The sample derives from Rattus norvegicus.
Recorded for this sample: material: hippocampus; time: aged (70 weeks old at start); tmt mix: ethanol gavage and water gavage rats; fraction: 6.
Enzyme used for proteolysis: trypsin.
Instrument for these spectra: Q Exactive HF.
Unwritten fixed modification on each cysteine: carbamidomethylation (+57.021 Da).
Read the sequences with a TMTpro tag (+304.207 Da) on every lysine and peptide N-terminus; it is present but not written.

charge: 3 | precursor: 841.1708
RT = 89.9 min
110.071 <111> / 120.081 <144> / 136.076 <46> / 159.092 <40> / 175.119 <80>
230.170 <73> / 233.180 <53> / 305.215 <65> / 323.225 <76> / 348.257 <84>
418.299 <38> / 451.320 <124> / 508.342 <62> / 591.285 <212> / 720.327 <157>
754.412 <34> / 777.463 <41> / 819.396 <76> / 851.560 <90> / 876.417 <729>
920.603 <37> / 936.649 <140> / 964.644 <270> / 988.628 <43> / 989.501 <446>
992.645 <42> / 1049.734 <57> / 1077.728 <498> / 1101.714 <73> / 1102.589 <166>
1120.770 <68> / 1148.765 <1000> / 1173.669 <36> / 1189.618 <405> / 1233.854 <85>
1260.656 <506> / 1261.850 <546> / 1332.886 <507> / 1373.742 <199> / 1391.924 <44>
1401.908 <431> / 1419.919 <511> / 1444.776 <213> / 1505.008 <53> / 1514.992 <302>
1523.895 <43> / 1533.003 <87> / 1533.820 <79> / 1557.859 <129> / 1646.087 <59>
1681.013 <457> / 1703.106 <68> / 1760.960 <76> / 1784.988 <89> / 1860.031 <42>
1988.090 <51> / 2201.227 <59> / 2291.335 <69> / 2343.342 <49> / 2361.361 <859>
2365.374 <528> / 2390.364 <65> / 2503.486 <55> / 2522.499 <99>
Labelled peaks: 175.119: y1 | 591.285: y6 | 720.327: y7 | 819.396: y8 | 876.417: y9 | 989.501: y10 | 1102.589: y11 | 1189.618: y12 | 1260.656: y13 | 1373.742: y14 | 1444.776: y15 | 1557.859: y16 | 1784.988: y19 | 851.560: b3 | 964.644: b4 | 1077.728: b5 | 1148.765: b6 | 1261.850: b7 | 1332.886: b8 | 1419.919: b9 | 1533.003: b10 | 1646.087: b11 | 1703.106: b12 | 1401.908: b9-18 | 1514.992: b10-18 | 936.649: a4 | 1049.734: a5 | 1120.770: a6 | 1233.854: a7 | 1391.924: a9 | 1505.008: a10 | 305.215: intact tag
Proposed peptide: KGGILAIASLIGVEGGNSTR
How sure: 99%
PTMs: only the fixed ones
Molecular formula: C98[13C]14H195N27[15N]4O33
Backbone bonds with an ion: 14 of 19
From protein: Serine/threonine-protein kinase mTOR (Mtor, P42346)
Organism: Rattus norvegicus
Observed mass: 2520.491 Da
Residues the ladder does not order: G15-T19